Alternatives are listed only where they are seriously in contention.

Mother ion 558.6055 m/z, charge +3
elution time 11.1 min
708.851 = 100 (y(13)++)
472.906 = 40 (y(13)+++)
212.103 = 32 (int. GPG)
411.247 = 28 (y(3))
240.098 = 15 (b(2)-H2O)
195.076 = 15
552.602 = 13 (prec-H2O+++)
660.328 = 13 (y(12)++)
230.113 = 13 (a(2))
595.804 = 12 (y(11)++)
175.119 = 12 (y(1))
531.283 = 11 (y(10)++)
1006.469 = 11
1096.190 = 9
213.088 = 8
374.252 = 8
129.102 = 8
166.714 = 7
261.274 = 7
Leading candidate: QEPEEARPGPGDHVR
Confidence: 0.90
Could also be: none close
Mass error: +1.7 ppm | Matched intensity: 80% | Bonds covered: 6 of 14 | Source protein: Holdfast synthesis protein HfsA (hfsA, A0A0H3CCB5) | Residues: 447-461 | Taxon: Caulobacter vibrioides

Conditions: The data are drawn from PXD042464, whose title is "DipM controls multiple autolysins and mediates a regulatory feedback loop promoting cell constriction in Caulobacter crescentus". Derived from Caulobacter vibrioides. The sample: strain: NA1000 derivative; material: cells; extract: anti-FLAG co-immunoprecipitation after formaldehyde crosslinking. Protease for the digest: trypsin. Fragmentation was carried out by HCD, with Q Exactive Plus as the instrument.